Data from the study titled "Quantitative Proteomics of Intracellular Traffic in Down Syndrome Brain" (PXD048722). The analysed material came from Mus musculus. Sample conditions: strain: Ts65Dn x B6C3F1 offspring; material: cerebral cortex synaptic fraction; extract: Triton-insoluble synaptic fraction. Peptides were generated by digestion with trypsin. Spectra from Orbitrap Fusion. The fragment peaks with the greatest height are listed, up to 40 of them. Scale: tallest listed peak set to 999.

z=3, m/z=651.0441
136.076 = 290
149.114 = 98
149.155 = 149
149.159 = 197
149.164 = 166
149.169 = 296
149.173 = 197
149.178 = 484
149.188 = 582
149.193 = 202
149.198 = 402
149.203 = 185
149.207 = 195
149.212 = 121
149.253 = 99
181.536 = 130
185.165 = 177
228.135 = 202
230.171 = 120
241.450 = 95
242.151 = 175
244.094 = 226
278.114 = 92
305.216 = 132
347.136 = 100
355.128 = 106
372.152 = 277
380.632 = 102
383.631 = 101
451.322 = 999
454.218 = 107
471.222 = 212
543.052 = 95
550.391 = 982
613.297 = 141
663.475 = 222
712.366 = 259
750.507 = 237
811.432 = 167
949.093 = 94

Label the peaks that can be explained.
{"451.322": "y1 +K(tmtpro)", "550.391": "y2 +V", "663.475": "y3 +I", "750.507": "y4 +S", "242.151": "b2 +LQ", "613.297": "b5 +DQQ", "712.366": "b6 +V", "811.432": "b7 +V", "372.152": "QDQ internal", "471.222": "DQQV internal", "136.076": "immonium Y", "305.216": "cleaved tag"}

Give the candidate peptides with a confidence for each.
LQDQQVVINYSIVK(tmtpro)
P(correct): 99%

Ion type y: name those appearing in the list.
y1, y2, y3 and y4.

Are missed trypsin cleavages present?
There are none.

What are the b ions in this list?
b2, b5, b6 and b7.